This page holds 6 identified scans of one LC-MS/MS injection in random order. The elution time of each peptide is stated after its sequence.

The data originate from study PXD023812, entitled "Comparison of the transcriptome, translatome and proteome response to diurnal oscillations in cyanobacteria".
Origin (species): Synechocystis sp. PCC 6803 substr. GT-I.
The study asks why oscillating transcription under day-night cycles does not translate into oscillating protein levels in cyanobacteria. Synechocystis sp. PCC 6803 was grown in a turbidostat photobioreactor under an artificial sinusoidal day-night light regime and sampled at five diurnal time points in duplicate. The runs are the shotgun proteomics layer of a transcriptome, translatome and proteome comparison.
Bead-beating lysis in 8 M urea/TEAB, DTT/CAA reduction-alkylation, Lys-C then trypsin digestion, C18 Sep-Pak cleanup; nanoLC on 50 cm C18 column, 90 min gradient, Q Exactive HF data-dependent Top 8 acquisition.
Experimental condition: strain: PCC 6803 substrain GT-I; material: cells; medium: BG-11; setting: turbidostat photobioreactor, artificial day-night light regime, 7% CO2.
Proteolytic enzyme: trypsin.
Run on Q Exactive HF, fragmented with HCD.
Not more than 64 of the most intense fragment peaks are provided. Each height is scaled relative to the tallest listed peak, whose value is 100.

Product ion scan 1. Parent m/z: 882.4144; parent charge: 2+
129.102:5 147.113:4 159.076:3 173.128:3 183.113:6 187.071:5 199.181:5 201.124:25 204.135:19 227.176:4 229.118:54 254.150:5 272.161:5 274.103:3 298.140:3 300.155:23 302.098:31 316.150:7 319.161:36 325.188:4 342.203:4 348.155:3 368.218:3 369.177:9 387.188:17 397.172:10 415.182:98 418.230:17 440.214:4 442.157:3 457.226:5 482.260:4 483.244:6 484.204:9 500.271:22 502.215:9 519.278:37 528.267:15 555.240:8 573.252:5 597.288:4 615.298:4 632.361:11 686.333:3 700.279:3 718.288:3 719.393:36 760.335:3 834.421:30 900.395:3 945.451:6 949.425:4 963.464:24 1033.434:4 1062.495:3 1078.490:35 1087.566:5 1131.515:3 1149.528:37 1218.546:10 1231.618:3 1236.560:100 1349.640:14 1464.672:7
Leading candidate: LDADISADEN(+0.98)SITVN(+0.98)GK
How sure: very strong
Peaks accounted for: {"y1-H2O": 129.102, "y1": 147.113, "int SA": 159.076, "int DA": 187.071, "a2": 201.124, "y2": 204.135, "b2": 229.118, "a3": 272.161, "int SAD": 274.103, "int DIS-H2O": 298.140, "b3": 300.155, "int DAD": 302.098, "int DIS": 316.150, "y3": 319.161, "a4": 387.188, "b4-H2O": 397.172, "b4": 415.182, "y4": 418.230, "a5": 500.271, "y5": 519.278, "b5": 528.267, "b6-H2O": 597.288, "b6": 615.298, "y6": 632.361, "b7": 686.333, "y7": 719.393, "y8": 834.421, "y9-H2O": 945.451, "y9": 963.464, "y10": 1078.490, "y11-H2O": 1131.515, "y11": 1149.528, "y12-H2O": 1218.546, "y12": 1236.560, "y13": 1349.640, "y14": 1464.672}
Recorded at 39.5 min

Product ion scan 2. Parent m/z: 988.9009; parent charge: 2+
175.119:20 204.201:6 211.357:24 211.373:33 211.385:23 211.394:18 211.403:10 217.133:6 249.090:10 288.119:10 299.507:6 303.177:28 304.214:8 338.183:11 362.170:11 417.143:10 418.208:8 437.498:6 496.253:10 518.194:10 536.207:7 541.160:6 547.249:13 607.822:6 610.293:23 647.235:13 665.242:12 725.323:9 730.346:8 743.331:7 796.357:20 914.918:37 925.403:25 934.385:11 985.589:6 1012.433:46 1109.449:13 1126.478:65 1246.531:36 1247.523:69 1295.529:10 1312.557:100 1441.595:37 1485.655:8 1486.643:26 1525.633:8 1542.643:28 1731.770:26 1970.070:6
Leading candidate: ADTM(+15.99)TEWNSEADNSAYR
How sure: very strong
Peaks accounted for: {"y1": 175.119, "int TM(+15.99)": 249.090, "b3": 288.119, "y2": 338.183, "b4-H2O": 417.143, "y4": 496.253, "b5-H2O": 518.194, "b5": 536.207, "y5": 610.293, "b6-H2O": 647.235, "b6": 665.242, "y6": 725.323, "y7": 796.357, "y8": 925.403, "y9": 1012.433, "y10-NH3": 1109.449, "y10": 1126.478, "y11-NH3": 1295.529, "y11": 1312.557, "y12": 1441.595, "y13-NH3": 1525.633, "y13": 1542.643}
Recorded at 30.9 min

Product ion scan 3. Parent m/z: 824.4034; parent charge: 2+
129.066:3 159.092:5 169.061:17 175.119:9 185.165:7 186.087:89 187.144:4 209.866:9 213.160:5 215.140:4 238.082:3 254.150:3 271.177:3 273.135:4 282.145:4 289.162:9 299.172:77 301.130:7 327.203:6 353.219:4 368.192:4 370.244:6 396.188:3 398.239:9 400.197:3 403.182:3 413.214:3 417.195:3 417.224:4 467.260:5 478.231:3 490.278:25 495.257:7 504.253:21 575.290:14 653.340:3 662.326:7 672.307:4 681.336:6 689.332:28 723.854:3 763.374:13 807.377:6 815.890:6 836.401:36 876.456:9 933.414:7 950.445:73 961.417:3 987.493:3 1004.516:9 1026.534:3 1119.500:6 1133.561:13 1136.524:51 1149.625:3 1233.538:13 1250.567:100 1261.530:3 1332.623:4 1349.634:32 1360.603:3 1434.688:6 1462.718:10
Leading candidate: GQLVNWNFNASQNR
How sure: very strong
Peaks accounted for: {"imm W": 159.092, "b2-NH3": 169.061, "y1": 175.119, "int LV-CO": 185.165, "b2": 186.087, "int LV": 213.160, "a3": 271.177, "int NW-CO": 273.135, "b3-NH3": 282.145, "y2": 289.162, "b3": 299.172, "int NW": 301.130, "int LVN": 327.203, "a4": 370.244, "b4": 398.239, "y3-NH3": 400.197, "y3": 417.224, "b5-NH3": 495.257, "y4": 504.253, "y5": 575.290, "y6-NH3": 672.307, "b6-NH3": 681.336, "y6": 689.332, "parent-NH3²⁺": 815.890, "y7": 836.401, "y8-NH3": 933.414, "y8": 950.445, "y9-NH3": 1119.500, "y9": 1136.524, "y10-NH3": 1233.538, "y10": 1250.567, "y11": 1349.634, "y12": 1462.718}
Recorded at 43.7 min

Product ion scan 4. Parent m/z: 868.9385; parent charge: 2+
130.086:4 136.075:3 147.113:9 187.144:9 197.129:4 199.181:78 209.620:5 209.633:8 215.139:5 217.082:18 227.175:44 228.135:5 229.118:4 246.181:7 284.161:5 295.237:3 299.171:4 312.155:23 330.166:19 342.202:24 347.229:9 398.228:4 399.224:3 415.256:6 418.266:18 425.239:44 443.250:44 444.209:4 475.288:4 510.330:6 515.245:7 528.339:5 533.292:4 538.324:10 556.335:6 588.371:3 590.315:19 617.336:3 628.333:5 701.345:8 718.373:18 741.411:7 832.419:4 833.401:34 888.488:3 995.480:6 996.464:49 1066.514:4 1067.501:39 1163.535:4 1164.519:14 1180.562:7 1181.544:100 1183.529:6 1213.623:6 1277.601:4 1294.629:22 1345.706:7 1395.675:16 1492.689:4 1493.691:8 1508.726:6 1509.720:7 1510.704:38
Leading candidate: IIDTINAYN(+0.98)QGDATVK
How sure: very strong
Peaks accounted for: {"y1-NH3": 130.086, "imm Y": 136.075, "y1": 147.113, "int TI-CO": 187.144, "int TI-H2O": 197.129, "a2": 199.181, "int TI": 215.139, "int DT": 217.082, "b2": 227.175, "int IN": 228.135, "int ID": 229.118, "y2": 246.181, "int INA": 299.171, "int IDT-H2O": 312.155, "int IDT": 330.166, "b3": 342.202, "y3": 347.229, "a4": 415.256, "y4": 418.266, "b4-H2O": 425.239, "b4": 443.250, "int DTIN": 444.209, "a5": 528.339, "y5": 533.292, "b5-H2O": 538.324, "b5": 556.335, "y6": 590.315, "y7-NH3": 701.345, "y7": 718.373, "b7": 741.411, "y8": 833.401, "y9": 996.464, "y10": 1067.501, "y11-H2O": 1163.535, "y11-NH3": 1164.519, "y11": 1181.544, "y12-NH3": 1277.601, "y12": 1294.629, "y13": 1395.675, "y14-H2O": 1492.689, "y14-H2O 13C": 1493.691, "y14": 1510.704}
Recorded at 38.4 min

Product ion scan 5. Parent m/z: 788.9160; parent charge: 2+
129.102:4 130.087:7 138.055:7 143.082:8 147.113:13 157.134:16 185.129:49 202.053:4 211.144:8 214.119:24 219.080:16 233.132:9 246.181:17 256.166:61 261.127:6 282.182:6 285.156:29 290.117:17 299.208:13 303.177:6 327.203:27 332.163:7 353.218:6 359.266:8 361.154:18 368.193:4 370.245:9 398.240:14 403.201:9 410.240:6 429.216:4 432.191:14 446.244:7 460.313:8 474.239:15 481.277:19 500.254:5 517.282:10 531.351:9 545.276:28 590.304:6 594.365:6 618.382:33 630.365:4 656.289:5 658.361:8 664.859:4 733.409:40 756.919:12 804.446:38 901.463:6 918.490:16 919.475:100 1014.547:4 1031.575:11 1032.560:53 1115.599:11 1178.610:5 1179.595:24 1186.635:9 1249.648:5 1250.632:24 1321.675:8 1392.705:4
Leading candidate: IAAAAM(+15.99)IN(+0.98)AN(+0.98)SATIVK
How sure: very strong
Peaks accounted for: {"y1-H2O": 129.102, "y1-NH3": 130.087, "int AA": 143.082, "y1": 147.113, "a2": 157.134, "b2": 185.129, "int AAA": 214.119, "int AM(+15.99)": 219.080, "int M(+15.99)I-CO": 233.132, "y2": 246.181, "b3": 256.166, "int M(+15.99)I": 261.127, "int AAAA": 285.156, "int AAM(+15.99)": 290.117, "a4": 299.208, "b4": 327.203, "int AM(+15.99)I": 332.163, "y3": 359.266, "int AAAM(+15.99)": 361.154, "a5": 370.245, "b5": 398.240, "int AAM(+15.99)I": 403.201, "y4": 460.313, "b6-CH4SO": 481.277, "a6": 517.282, "y5": 531.351, "b6": 545.276, "y11²⁺": 590.304, "b7-CH4SO": 594.365, "y6": 618.382, "a7": 630.365, "b7": 658.361, "y7": 733.409, "parent-CH4SO²⁺": 756.919, "y8": 804.446, "y9-H2O": 901.463, "y9": 919.475, "y10-H2O": 1014.547, "y10": 1032.560, "y11-CH4SO": 1115.599, "y11": 1179.595, "y12-CH4SO": 1186.635, "y12": 1250.632, "y13": 1321.675, "y14": 1392.705}
Recorded at 37.0 min

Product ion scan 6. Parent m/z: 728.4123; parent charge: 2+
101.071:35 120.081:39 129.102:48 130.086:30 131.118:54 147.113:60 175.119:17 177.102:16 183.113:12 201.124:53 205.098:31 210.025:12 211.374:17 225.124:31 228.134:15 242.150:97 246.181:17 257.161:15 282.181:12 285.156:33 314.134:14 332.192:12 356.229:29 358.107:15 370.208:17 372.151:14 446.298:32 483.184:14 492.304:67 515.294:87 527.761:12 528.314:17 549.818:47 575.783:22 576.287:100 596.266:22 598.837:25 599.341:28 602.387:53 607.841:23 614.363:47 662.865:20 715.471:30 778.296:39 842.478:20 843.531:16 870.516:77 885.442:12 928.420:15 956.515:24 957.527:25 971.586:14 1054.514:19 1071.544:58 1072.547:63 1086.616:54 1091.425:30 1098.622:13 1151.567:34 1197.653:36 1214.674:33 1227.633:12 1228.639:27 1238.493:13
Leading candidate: LQQN(+0.98)QQLGVSLVK
How sure: very strong
Peaks accounted for: {"imm Q": 101.071, "y1-H2O": 129.102, "y1-NH3": 130.086, "y1": 147.113, "b2-NH3": 225.124, "b2": 242.150, "y2": 246.181, "b3": 370.208, "int QQN(+0.98)": 372.151, "y4": 446.298, "b5-NH3": 596.266, "y11-H2O²⁺": 598.837, "y11-H2O²⁺ 13C": 599.341, "y6": 602.387, "y11²⁺": 607.841, "y12-H2O²⁺": 662.865, "y7": 715.471, "y8": 843.531, "y9": 971.586, "y10": 1086.616, "y11-NH3": 1197.653, "y11": 1214.674}
Recorded at 39.1 min